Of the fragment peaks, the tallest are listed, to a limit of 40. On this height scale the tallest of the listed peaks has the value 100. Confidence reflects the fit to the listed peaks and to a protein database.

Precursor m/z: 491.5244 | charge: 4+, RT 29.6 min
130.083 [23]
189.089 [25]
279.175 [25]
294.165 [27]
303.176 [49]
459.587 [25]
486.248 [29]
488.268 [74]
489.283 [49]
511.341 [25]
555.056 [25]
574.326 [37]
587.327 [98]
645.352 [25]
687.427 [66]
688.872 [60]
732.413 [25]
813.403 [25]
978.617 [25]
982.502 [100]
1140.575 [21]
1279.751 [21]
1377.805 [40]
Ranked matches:
1. RPAYVPSVDKYISAIGAR (probable)
Modified residues: none
Formula: C89H143N25O25
Bond coverage: 5 of 17
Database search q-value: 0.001
Precursor neutral mass: 1962.068 Da
Order not shown by the fragments: R1-Y4, P6-Y11, S13-I15, G16-R18
Fragment assignments: 587.327 [b5], 488.268 [b4], 687.427 [y7], 688.872 [y13++], 303.176 [y3], 574.326 [y6], 294.165 [b5++], 459.587 [y13+++]

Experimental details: The sample was taken from Opisthorchis viverrini. Sample details: material: 120k extracellular vesicles from adult worm excretory/secretory products; medium: RPMI 1640 with 1% glucose; extract: surface peptides (trypsin shaving). The digesting enzyme was trypsin. Mass spectrometer: TripleTOF 6600.